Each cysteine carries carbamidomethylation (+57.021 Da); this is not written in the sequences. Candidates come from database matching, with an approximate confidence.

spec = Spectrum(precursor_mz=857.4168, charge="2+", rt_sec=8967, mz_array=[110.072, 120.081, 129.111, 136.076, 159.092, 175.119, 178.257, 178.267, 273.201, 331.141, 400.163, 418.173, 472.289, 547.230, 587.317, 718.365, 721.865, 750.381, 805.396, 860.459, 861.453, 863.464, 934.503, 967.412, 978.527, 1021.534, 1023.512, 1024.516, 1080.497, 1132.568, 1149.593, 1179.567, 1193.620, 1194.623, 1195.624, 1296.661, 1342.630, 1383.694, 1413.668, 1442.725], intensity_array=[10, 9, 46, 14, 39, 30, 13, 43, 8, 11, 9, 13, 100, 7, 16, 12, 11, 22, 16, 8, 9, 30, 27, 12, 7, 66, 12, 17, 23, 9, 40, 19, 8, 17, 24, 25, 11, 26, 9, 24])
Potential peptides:
- SGWSFQSALYDPTVR - 99%
Share of listed intensity explained: 58%
Bonds covered: 10 of 14
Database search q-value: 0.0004
Organism: Rhizobium etli
Residues the ladder does not order: S1-W3, P12-V14
What each peak is:
472.289: y4
1021.534: y9
1149.593: y10
159.092: W immonium
863.464: y7
175.119: y1
934.503: y8
1383.694: y12
1296.661: y11
750.381: y6
587.317: y5
136.076: Y immonium
418.173: b4
331.141: b3
1132.568: y10-NH3
400.163: b4-H2O
120.081: F immonium
547.230: b5-H2O

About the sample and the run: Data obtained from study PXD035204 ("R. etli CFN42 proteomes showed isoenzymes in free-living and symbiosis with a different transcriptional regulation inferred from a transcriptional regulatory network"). Source species: Rhizobium etli CFN 42. Conditions of this sample: strain: CFN42; material: free-living cells; setting: free-living culture; time: 6 h growth; medium: minimal medium with ammonium chloride and succinate. Digest: trypsin. The mass spectrometer used was LTQ, with HCD as the fragmentation method.